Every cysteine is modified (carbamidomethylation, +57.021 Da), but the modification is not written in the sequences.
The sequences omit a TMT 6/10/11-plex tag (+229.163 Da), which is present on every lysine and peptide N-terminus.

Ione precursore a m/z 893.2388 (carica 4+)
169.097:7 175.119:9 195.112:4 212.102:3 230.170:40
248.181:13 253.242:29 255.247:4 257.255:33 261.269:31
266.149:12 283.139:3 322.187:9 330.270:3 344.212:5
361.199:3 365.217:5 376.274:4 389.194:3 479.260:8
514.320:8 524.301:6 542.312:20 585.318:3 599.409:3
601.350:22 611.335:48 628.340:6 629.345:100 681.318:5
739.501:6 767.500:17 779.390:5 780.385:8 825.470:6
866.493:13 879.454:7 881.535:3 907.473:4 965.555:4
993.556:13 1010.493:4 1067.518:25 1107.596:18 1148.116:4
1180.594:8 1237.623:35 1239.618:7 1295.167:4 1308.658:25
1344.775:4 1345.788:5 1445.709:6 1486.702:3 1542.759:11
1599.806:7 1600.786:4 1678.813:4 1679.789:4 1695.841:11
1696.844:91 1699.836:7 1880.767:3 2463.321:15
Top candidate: GGPTSPPAVNPALQKPGPHAGLGMVVTEEFR 99%
PTMs: only the fixed ones; Elemental formula: C154[13C]8H259N41[15N]2O45S; Explained intensity: 74%; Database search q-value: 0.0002; From protein: Far upstream element-binding protein (MGAL_10B027877, A0A8B6FWW3); Location: 88-118; Measured neutral mass: 3568.926 Da; Residues the ladder does not order: G1-G2, P3-T4, P6-V9, P11-A12, L13-K15, T27-E29
Interpreted peaks: 169.097 is internal PA; 175.119 is y(1); 195.112 is internal PP; 212.102 is internal NP; 230.170 is whole tag; 266.149 is internal PPA; 283.139 is internal NPA; 322.187 is y(2); 344.212 is b(2); 365.217 is internal PPAV; 389.194 is internal PGPH; 479.260 is internal PPAVN; 514.320 is a(4); 524.301 is b(4)-H2O; 542.312 is b(4); 599.409 is internal LQK; 601.350 is a(5); 611.335 is b(5)-H2O; 629.345 is b(5); 681.318 is y(5); 767.500 is internal PALQK; 780.385 is y(6); 879.454 is y(7); 965.555 is a(9); 993.556 is b(9); 1010.493 is y(8); 1067.518 is y(9); 1107.596 is b(10); 1148.116 is y(19)++; 1180.594 is y(10); 1237.623 is y(11); 1308.658 is y(12); 1445.709 is y(13); 1542.759 is y(14); 1599.806 is y(15); 1678.813 is y(16)-H2O; 1696.844 is y(16); 2463.321 is y(21)

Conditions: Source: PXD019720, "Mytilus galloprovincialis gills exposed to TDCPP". Organism(s): Mytilus galloprovincialis. Sample details: run type: fraction series; material: gills; mixed conditions: control, solvent control (acetone) and TDCPP 10 µg/L at 7 and 28 days; extract: high pH reversed-phase peptide fraction; fraction: fraction 7. The peptides result from digestion with trypsin. Acquisition was done on LTQ Orbitrap Elite.